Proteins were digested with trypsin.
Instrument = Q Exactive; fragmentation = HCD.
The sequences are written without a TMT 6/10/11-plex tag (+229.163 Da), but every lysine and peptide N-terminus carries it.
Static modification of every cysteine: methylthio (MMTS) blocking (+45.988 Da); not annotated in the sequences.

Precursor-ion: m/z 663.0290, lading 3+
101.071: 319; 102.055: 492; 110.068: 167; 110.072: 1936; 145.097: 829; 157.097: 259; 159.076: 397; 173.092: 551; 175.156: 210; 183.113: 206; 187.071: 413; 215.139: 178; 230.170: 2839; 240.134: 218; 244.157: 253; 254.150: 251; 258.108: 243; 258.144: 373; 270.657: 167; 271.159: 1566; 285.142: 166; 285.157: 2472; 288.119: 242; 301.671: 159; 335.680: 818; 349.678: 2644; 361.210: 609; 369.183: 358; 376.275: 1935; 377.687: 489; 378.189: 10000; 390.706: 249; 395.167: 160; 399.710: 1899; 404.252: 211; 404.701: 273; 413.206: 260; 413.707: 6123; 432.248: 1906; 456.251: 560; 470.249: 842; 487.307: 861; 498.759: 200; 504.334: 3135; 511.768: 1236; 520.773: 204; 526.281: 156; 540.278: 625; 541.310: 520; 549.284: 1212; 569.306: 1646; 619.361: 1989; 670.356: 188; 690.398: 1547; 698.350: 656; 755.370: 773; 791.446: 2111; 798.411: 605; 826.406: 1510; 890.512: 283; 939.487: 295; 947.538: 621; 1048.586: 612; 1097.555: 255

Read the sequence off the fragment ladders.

Given a precursor m/z of 663.0290 and a charge of 3+, the neutral mass equals 1986.065 Da.

y ions: C-terminus first, starting mass water plus a proton (19.018):
y1 376.275: +357.257 = K(+229.16)
y2 504.334: +128.059 = Q
y3 619.361: +115.027 = D
y4 690.398: +71.037 = A
y5 791.446: +101.048 = T
y6 890.512: +99.066 = V
y7 947.538: +57.026 = G
y8 1048.586: +101.048 = T
From the last y ion to the intact peptide (MH+): 938.49 = an unresolved gap

b ladder from the N-terminus, baseline proton = 1.007:
b1 361.210: +360.203 = M with the terminal +229.16
b2 432.248: +71.038 = A
b3 569.306: +137.058 = H
b4 698.350: +129.044 = E
b5 755.370: +57.020 = G
b6 826.406: +71.036 = A
b7 939.487: +113.081 = L/I
b9 1097.555: +158.068 = a gap that may be A + S, or G + T (this step gives no order)

The peptide MAHEGALTGVTADQK is the match, with a theoretical mass of 1986.061 Da. Note that the steps do not separate L from I.

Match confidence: 99%
Fragment ions:
101.07 → imm(Q)
102.06 → imm(E)
110.07 → imm(H)
145.10 → int(TA-CO)
157.10 → int(GV)
159.08 → int(TG)
173.09 → int(TA)
187.07 → int(EG)
215.14 → int(LT)
230.17 → cleaved tag
240.13 → int(TGV-H2O)
244.16 → y(2)-NH3^2
258.11 → int(EGA)
258.14 → int(TGV)
285.16 → b(3)^2
288.12 → int(TAD)
301.67 → y(3)-NH3^2
349.68 → b(4)^2
361.21 → b(1)
369.18 → b(5)-H2O^2
376.28 → y(1)
378.19 → b(5)^2
395.17 → int(AHEG)
404.25 → a(2)
404.70 → b(6)-H2O^2
413.71 → b(6)^2
432.25 → b(2)
470.25 → b(7)^2
487.31 → y(2)-NH3
504.33 → y(2)
511.77 → b(8)-H2O^2
520.77 → b(8)^2
540.28 → b(9)-H2O^2
541.31 → a(3)
549.28 → b(9)^2
569.31 → b(3)
619.36 → y(3)
670.36 → a(4)
690.40 → y(4)
698.35 → b(4)
755.37 → b(5)
791.45 → y(5)
798.41 → a(6)
826.41 → b(6)
890.51 → y(6)
939.49 → b(7)
947.54 → y(7)
1048.59 → y(8)
1097.56 → b(9)